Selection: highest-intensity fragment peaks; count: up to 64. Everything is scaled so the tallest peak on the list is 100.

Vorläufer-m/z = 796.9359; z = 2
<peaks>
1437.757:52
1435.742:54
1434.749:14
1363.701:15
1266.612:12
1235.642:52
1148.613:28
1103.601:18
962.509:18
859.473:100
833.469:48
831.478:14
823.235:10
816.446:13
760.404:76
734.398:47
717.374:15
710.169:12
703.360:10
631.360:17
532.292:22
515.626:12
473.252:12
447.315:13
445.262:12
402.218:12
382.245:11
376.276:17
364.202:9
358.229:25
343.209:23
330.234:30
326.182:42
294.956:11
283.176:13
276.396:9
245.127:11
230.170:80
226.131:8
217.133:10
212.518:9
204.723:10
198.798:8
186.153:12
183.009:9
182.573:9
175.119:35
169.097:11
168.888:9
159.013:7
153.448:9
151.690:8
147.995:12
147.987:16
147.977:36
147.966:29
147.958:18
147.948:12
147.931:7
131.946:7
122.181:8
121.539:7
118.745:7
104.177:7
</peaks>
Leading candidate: (+229.16)-QSSVEVPFFPAR
Match confidence: 0.99
Modifications: a TMT 6/10/11-plex tag on the N-terminus; Formula: C71[13C]4H114N17[15N]O20; Monoisotopic mass: 1591.8561 Da; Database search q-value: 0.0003; Protein: Iron-responsive element-binding protein 2 (IREB2, A0A8C0MSG6); Protein positions: 74-85; Protein's organism: Canis lupus
Peaks accounted for: 169.10 internal PA, 175.12 y1, 217.13 internal PF-CO, 230.17 intact tag, 245.13 internal PF, 326.18 y3-NH3, 330.23 a1, 343.21 y3, 358.23 b1, 445.26 b2, 473.25 y4-NH3, 532.29 b3, 631.36 b4, 717.37 y6-NH3, 734.40 y6, 760.40 b5, 816.45 y7-NH3, 831.48 a6, 833.47 y7, 859.47 b6, 962.51 y8, 1103.60 b8, 1148.61 y10, 1235.64 y11

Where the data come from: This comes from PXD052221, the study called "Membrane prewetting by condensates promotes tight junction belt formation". Origin (species): Canis lupus familiaris. Sample details: strain: MDCK-II. Protease: trypsin. Which instrument? Orbitrap Fusion Lumos.